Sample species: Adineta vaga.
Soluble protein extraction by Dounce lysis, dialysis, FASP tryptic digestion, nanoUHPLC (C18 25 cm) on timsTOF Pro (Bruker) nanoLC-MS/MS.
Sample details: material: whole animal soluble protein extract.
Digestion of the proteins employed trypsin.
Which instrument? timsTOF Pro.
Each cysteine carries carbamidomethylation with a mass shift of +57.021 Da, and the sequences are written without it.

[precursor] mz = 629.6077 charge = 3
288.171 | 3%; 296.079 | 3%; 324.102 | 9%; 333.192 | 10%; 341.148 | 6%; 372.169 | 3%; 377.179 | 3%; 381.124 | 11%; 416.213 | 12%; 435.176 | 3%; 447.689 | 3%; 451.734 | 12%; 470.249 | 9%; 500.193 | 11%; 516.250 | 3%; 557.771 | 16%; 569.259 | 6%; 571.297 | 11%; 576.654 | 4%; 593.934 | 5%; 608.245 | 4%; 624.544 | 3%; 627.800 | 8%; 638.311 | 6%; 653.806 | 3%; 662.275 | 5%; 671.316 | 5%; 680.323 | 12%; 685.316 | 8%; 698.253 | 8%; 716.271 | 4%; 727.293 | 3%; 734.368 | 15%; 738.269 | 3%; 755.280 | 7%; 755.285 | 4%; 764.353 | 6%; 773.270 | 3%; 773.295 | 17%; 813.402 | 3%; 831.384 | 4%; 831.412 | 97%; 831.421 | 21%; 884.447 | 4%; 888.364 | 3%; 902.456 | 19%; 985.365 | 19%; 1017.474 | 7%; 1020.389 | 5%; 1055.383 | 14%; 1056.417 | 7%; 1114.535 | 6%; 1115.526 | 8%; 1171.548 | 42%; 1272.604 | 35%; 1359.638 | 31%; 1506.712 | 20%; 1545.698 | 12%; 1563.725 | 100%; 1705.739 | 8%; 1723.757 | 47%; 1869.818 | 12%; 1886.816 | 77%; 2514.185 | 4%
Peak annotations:
| m/z | ion |
|---|---|
| 1563.725 | y14 |
| 831.412 | y6 |
| 1886.816 | precursor |
| 1723.757 | y15 |
| 1171.548 | y10 |
| 1272.604 | y11 |
| 1359.638 | y12 |
| 1506.712 | y13 |
| 902.456 | y7 |
| 985.365 | b9 |
| 773.295 | b7 |
| 557.771 | y9++ |
| 734.368 | y5 |
| 1545.698 | y14-H2O |
| 451.734 | y7++ |
| 416.213 | y6++ |
| 680.323 | y12++ |
| 571.297 | y4 |
| 381.124 | b3 |
| 333.192 | y2 |
| 324.102 | b2 |
| 470.249 | y3 |
| 627.800 | y11-H2O++ |
| 1705.739 | y15-H2O |
| 698.253 | b6-H2O |
| 685.316 | PYTHW internal |
| 1017.474 | y8 |
| 755.280 | b7-H2O |
| 1056.417 | b10 |
| 341.148 | GPDA internal |
| 1114.535 | y9 |
| 671.316 | y12-H2O++ |
| 716.271 | b6 |
| 884.447 | y7-H2O |
| 813.402 | y6-H2O |
Peptide matches:
1. YCGFSTGPDAPYTHWK: 99%
Mods: only the fixed ones | Elemental formula: C87H115N21O25S | Calculated monoisotopic mass: 1885.8094 Da | Mass error: -4.3 ppm | Bond coverage: 14 of 15 | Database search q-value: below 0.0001